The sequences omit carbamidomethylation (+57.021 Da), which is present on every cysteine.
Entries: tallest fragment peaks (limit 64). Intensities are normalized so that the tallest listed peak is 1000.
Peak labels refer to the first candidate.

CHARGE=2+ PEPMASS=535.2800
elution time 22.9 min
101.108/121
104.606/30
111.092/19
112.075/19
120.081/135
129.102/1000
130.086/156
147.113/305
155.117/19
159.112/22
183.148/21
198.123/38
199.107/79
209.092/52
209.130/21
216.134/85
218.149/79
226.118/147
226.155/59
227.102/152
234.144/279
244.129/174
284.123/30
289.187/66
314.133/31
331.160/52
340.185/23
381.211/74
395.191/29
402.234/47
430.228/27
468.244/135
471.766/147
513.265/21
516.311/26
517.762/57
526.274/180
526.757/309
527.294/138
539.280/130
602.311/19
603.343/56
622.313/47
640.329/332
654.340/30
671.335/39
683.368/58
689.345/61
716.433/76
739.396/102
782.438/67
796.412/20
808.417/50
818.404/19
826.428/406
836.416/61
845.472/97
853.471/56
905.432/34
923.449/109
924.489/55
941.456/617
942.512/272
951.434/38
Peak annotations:
- y1 +K, 147.113
- y2 +S, 234.144
- y3 +F, 381.211
- y4 +S, 468.244
- y5 +A, 539.280
- y6 +T, 640.329
- y7 +V, 739.396
- y8 +S, 826.428
- y9 +D, 941.456
- b2 +KD, 244.129
- b3 +S, 331.160
- b4 +V, 430.228
- b6 +TA, 602.311
- b7 +S, 689.345
- b8 +F, 836.416
- b9 +S, 923.449
- y1-H2O, 129.102
- y1-NH3, 130.086
- y6-H2O, 622.313
- y8-H2O, 808.417
- b2-H2O, 226.118
- b2-NH3, 227.102
- b3-NH3, 314.133
- b5-H2O, 513.265
- b7-H2O, 671.335
- b8-H2O, 818.404
- b9-H2O, 905.432
- a1, 101.108
- a2, 216.134
- a4, 402.234
- prec-H2O 2+, 526.274
- F immonium, 120.081
Top hit: KDSVTASFSK
Certainty: secure
Mods: none
Backbone bonds with an ion: 9 of 9
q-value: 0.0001
Protein: Peroxidase (AXG93_2956s1350, A0A176WD29)
Position in protein: 156-165
Protein's organism: Marchantia polymorpha
Measured neutral mass: 1068.545 Da
Another precursor seems to contribute: KPELSGAVAAK (2+, m/z 535.81): y2 218.149, b2 226.155, y3 289.187, y6 516.311, y7 603.343, b7 683.368, y8 716.433, b8 782.438, y9 845.472, b9 853.471

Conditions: Origin (species): Marchantia polymorpha. Sample details: run type: fraction series; material: thallus with rhizoids; pooled conditions: Tak-1, Tak-2, Mpfer-1, Mpmri-1; extract: strong cation exchange fractionation; fraction: SCX fraction 7. Cleaved with trypsin. Run on Q Exactive Plus, fragmented with HCD.